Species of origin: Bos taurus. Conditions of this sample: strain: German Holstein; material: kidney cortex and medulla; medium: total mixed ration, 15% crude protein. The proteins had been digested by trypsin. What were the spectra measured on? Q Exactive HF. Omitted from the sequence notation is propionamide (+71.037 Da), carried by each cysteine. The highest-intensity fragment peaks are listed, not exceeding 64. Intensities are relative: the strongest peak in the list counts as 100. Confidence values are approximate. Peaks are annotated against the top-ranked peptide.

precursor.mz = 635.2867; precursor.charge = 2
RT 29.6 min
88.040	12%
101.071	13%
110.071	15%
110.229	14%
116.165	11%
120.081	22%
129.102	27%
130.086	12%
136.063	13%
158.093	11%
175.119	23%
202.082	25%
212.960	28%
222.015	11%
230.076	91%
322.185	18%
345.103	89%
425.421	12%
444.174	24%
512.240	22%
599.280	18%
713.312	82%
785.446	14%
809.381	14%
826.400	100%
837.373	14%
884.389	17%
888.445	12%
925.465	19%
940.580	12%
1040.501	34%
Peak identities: 175.119 y_1 +R, 512.240 y_4 +SSY, 599.280 y_5 +S, 713.312 y_6 +N, 826.400 y_7 +I, 925.465 y_8 +V, 1040.501 y_9 +D, 230.076 b_2 +ND, 345.103 b_3 +D, 444.174 b_4 +V, 158.093 y_1-17, 809.381 y_7-17, 202.082 a_2, 88.040 imm. D
Peptide: NDDVINSSSYR
Certainty: 0.99
Modified residues: none
Elemental formula: C51H80N16O22
Bonds covered: 7 of 10
Protein match: medium-chain acyl-CoA ligase (ACSM5, E1BHV3)
Precursor neutral mass: 1268.559 Da
Order taken from the database: N1-D2, S8-Y10